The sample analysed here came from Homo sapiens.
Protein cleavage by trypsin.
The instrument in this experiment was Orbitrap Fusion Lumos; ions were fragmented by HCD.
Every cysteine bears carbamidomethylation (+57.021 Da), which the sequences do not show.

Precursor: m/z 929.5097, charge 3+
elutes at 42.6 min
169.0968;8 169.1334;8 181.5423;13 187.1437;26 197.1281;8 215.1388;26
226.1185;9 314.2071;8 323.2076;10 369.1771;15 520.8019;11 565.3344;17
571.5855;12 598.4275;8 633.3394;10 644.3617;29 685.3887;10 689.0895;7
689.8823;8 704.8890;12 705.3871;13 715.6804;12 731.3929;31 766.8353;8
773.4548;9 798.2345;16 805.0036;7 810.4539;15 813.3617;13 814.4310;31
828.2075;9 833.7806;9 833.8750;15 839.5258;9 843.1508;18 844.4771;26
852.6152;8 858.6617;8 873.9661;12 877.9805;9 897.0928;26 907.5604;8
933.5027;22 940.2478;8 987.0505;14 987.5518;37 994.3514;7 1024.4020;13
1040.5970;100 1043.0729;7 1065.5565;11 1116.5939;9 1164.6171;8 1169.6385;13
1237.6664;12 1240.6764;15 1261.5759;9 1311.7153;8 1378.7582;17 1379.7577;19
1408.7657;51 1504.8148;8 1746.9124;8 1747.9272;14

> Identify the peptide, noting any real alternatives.
1. TLVNKEEPPKELPAAEPVLSPLEGTK - 0.99

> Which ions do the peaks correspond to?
{"1040.5970": "y10+", "1408.7657": "y14+", "814.4310": "b7+", "731.3929": "y7+", "644.3617": "y6+", "844.4771": "y8+", "215.1388": "b2+", "187.1437": "a2+", "1379.7577": "b12+ 13C", "1378.7582": "b12+", "565.3344": "PPKEL internal", "369.1771": "PAAE internal", "1240.6764": "y12+", "987.0505": "y19++", "1747.9272": "b16+ 13C", "1169.6385": "y11+", "705.3871": "y14++ 13C", "704.8890": "y14++", "873.9661": "b16++", "520.8019": "y10++", "685.3887": "b6+", "633.3394": "b11++", "323.2076": "PPK internal", "169.0968": "PA internal", "1311.7153": "y13+", "1504.8148": "y15-NH3+", "1746.9124": "b16+", "689.8823": "b12++", "197.1281": "b2-H2O+", "314.2071": "b3+"}

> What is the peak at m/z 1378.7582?
The identity of the m/z 1378.7582 peak is b12+: the first 12 residues (TLVNKEEPPKEL), charge 1+.

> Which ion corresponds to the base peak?
At m/z 1040.5970: y10+, corresponding to the last 10 residues (PVLSPLEGTK), charge 1+.

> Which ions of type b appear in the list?
b2, b3, b6, b7, b11, b12 and b16.